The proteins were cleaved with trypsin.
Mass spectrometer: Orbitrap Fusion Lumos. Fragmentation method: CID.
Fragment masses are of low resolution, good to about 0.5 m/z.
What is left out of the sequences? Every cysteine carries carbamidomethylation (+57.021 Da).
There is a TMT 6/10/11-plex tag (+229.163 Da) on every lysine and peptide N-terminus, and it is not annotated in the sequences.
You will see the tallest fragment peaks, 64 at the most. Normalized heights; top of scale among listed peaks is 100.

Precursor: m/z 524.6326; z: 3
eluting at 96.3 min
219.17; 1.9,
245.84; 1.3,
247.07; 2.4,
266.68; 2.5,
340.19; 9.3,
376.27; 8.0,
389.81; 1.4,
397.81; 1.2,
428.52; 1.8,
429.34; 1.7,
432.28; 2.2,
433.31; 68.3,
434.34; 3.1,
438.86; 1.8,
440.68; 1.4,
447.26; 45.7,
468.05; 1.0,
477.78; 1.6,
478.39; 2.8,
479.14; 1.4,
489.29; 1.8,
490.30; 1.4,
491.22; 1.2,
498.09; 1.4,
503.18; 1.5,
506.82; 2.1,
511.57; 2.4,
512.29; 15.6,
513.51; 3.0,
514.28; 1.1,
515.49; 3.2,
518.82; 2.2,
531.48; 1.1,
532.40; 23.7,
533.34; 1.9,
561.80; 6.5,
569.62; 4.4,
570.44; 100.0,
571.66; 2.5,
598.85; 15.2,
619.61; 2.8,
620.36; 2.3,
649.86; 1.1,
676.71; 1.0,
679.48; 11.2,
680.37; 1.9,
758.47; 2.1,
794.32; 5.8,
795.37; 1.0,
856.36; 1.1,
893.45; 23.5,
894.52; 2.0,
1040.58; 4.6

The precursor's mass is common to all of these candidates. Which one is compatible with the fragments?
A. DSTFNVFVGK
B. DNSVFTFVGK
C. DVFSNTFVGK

The answer is A.

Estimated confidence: 0.99
Assigned peaks: 570.44 [b8 2+], 433.31 [y2], 447.26 [b6 2+ or y6 2+], 532.40 [y3], 893.45 [b6], 598.85 [b9 2+], 679.48 [y4], 340.19 [y4 2+], 376.27 [y1], 794.32 [b5], 1040.58 [b7], 434.34 [y2 isotope], 266.68 [y3 2+], 432.28 [b2], 518.82 [p-H2O 3+], 894.52 [b6 isotope], 795.37 [b5 isotope]